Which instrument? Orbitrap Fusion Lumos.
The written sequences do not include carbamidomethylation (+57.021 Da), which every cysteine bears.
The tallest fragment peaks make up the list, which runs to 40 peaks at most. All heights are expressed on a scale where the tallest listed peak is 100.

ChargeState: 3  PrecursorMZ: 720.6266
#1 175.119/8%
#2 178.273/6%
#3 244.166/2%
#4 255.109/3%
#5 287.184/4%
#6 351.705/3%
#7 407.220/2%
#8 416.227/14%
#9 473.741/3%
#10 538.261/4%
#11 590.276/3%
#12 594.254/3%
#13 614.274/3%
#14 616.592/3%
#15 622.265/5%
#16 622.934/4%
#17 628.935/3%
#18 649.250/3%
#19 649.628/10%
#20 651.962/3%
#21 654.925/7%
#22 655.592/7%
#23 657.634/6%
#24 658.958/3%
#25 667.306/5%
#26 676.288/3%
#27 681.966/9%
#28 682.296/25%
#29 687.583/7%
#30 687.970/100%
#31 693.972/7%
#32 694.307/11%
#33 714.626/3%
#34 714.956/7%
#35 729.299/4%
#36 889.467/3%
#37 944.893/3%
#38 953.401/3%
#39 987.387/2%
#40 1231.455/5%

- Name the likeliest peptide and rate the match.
    DRICS[Phospho]DEEEDEEKGGRR (0.99)

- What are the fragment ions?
  687.97 precursor-H3PO4^3+; 682.30 y16^3+; 416.23 y7^2+; 175.12 y1; 714.96 precursor-NH3^3+; 667.31 y11^2+; 1231.46 b10-H3PO4; 287.18 y5^2+; 538.26 y9^2+; 729.30 b6-H3PO4; 714.63 precursor-H2O^3+; 255.11 b2-NH3; 473.74 y8^2+; 614.27 b5-H3PO4; 351.71 y6^2+; 407.22 y7-H2O^2+; 987.39 b8-H3PO4